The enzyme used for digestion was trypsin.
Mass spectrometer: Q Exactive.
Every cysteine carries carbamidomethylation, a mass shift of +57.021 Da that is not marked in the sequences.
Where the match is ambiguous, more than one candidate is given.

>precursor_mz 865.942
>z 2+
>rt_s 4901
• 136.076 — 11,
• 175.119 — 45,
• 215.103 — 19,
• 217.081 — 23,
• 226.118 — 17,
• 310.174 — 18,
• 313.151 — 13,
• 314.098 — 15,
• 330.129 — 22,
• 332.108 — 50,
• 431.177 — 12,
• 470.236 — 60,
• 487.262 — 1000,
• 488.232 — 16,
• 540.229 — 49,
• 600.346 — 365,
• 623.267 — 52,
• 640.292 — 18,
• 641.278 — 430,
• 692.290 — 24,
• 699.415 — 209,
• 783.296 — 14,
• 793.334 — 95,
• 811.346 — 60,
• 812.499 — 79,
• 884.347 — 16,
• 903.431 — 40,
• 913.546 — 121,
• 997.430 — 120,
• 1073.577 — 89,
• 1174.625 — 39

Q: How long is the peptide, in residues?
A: Length: 15 residues.

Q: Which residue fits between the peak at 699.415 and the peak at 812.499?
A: The residue matching the gap of 113.084 is leucine or isoleucine (L/I), residue mass 113.084.

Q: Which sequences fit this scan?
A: QVVDDTCTLVIPQSR, secure, 99%

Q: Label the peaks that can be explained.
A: 487.262 = y4, 641.278 = b6-NH3, 600.346 = y5, 699.415 = y6, 913.546 = y8, 1073.577 = y9, 812.499 = y7, 470.236 = y4-NH3, 332.108 = internal DDT, 540.229 = b5-NH3, 175.119 = y1, 1174.625 = y10, 217.081 = internal DT, 330.129 = internal VDD, 215.103 = internal VD, 310.174 = b3-NH3, 640.292 = b6-H2O, 226.118 = internal PQ, 314.098 = internal DDT-H2O, 313.151 = internal PQS, 431.177 = internal VDDT

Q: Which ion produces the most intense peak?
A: The ion y4 accounts for m/z 487.262: the last 4 residues (PQSR), charge 1+.

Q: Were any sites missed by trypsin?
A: No, none.

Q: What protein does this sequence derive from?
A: Titin (Ttn, A2ASS6), residues 17962 to 17976.

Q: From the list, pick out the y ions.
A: y1, y4, y5, y6, y7, y8, y9 and y10.